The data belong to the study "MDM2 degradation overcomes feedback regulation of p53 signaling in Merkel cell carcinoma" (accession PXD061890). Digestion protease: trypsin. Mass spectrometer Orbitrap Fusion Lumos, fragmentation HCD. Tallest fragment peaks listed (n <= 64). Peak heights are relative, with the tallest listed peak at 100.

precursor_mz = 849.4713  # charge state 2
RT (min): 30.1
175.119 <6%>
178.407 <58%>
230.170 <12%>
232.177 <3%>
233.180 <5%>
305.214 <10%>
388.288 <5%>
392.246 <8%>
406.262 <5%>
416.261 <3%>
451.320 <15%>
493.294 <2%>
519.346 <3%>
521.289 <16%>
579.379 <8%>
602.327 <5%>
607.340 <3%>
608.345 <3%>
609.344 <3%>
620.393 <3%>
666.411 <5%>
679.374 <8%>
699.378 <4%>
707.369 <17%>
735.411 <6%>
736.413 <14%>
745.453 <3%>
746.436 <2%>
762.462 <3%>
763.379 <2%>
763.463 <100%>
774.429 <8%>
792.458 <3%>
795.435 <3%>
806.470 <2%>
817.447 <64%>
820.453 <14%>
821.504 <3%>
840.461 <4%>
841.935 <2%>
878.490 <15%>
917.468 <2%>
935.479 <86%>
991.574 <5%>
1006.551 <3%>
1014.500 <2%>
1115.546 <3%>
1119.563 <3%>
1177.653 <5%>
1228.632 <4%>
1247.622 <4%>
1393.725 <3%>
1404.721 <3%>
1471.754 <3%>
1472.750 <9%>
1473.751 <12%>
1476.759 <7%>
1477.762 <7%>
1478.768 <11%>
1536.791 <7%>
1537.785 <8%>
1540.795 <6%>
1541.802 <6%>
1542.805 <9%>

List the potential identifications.
[+304.2071]-SEWLDPSQK[+304.2071] - 0.99

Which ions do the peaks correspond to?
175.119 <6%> none
178.407 <58%> none
230.170 <12%> none
232.177 <3%> none
233.180 <5%> none
305.214 <10%> tag ion
388.288 <5%> none
392.246 <8%> b1
406.262 <5%> none
416.261 <3%> none
451.320 <15%> y1
493.294 <2%> a2
519.346 <3%> none
521.289 <16%> b2
579.379 <8%> y2
602.327 <5%> none
607.340 <3%> none
608.345 <3%> none
609.344 <3%> none
620.393 <3%> none
666.411 <5%> y3
679.374 <8%> a3
699.378 <4%> none
707.369 <17%> b3
735.411 <6%> none
736.413 <14%> none
745.453 <3%> y4-H2O
746.436 <2%> y4-NH3
762.462 <3%> none
763.379 <2%> none
763.463 <100%> y4
774.429 <8%> none
792.458 <3%> a4
795.435 <3%> none
806.470 <2%> none
817.447 <64%> none
820.453 <14%> b4
821.504 <3%> none
840.461 <4%> prec-H2O++
841.935 <2%> none
878.490 <15%> y5
917.468 <2%> b5-H2O
935.479 <86%> b5
991.574 <5%> y6
1006.551 <3%> none
1014.500 <2%> none
1115.546 <3%> none
1119.563 <3%> b7
1177.653 <5%> y7
1228.632 <4%> none
1247.622 <4%> b8
1393.725 <3%> none
1404.721 <3%> none
1471.754 <3%> none
1472.750 <9%> none
1473.751 <12%> none
1476.759 <7%> none
1477.762 <7%> none
1478.768 <11%> none
1536.791 <7%> none
1537.785 <8%> none
1540.795 <6%> none
1541.802 <6%> none
1542.805 <9%> none

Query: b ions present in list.
b1, b2, b3, b4, b5, b7 and b8.

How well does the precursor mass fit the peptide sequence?
The theoretical m/z is 849.4713, which gives an error of 0.0 ppm.

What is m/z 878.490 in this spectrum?
m/z 878.490 is identified as y5, representing the last 5 residues (DPSQK), charge 1+.

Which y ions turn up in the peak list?
y1, y2, y3, y4, y5, y6 and y7.